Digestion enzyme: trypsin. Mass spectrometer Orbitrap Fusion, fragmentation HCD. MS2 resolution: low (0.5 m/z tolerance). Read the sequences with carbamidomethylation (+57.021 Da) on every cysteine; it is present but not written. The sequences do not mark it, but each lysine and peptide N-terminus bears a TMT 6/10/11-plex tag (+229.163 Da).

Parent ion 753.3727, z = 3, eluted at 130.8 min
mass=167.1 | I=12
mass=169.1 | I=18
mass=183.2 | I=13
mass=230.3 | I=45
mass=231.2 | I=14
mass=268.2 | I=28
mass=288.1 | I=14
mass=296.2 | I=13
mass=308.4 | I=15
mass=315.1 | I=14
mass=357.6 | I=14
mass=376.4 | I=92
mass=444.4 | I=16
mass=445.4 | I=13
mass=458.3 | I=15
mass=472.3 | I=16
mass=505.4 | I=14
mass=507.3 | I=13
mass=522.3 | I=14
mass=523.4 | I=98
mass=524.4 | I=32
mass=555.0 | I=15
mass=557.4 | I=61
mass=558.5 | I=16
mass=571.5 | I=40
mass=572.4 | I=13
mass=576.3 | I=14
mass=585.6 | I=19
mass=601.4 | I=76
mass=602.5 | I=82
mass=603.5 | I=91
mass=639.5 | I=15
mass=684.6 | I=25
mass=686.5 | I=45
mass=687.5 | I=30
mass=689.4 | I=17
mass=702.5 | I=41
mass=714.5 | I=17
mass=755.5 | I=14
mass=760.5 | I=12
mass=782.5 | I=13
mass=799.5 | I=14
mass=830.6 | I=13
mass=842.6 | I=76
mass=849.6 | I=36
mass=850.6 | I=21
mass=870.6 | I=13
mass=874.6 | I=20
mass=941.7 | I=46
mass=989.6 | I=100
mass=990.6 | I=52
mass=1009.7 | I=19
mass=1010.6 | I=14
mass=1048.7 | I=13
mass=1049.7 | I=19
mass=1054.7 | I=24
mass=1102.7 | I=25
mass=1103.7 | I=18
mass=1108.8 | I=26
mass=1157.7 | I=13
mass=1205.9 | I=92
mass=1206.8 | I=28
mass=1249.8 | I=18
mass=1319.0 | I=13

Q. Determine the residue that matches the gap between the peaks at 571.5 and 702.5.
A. The distance between the peaks is 131.0, which fits the residue mass of methionine (M), 131.0.

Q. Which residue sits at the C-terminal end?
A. Lysine (K).

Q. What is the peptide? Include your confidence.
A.
* NNLMGDDIFCYYFK - 99%

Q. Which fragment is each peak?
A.
b7+	989.6
y2+	523.4
y1+	376.4
b7+ M+1	990.6
b13++	941.7
y3+	686.5
b4+	702.5
b3+	571.5
y4+	849.6
y2+ M+1	524.4
b8+	1102.7
y4+ M+1	850.6
b6+	874.6
y5+	1009.7
b8+ M+1	1103.7
b9+	1249.8
b2+	458.3
y5+ M+1	1010.6
y2-H2O+ or y5++	505.4
b3+ M+1	572.4